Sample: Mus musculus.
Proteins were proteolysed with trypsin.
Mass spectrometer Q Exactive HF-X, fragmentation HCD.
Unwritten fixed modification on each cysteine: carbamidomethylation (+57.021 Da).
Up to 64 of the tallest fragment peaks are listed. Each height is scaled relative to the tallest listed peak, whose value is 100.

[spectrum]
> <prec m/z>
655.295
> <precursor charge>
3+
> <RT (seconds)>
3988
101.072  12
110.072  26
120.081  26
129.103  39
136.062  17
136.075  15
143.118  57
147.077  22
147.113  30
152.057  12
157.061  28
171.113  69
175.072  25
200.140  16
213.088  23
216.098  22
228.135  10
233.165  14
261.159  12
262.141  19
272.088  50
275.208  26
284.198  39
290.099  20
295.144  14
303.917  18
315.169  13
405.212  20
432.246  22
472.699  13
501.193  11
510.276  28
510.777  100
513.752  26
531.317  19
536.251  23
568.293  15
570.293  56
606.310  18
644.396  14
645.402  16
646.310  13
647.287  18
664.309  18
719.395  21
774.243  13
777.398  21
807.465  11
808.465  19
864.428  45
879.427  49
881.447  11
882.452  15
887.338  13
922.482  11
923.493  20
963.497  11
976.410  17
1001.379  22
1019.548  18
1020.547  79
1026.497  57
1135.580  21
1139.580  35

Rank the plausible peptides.
1. MEHCDTLNVSLQMGSNK, probability 99%

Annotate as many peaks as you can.
m/z 101.072: Q immonium
m/z 110.072: H immonium
m/z 129.103: y1-H2O
m/z 147.113: y1
m/z 261.159: y2
m/z 405.212: y4
m/z 501.193: b8²⁺
m/z 536.251: y5
m/z 646.310: y6-H2O
m/z 647.287: y6-NH3
m/z 664.309: y6
m/z 774.243: b6
m/z 777.398: y7
m/z 864.428: y8
m/z 887.338: b7
m/z 963.497: y9
m/z 1001.379: b8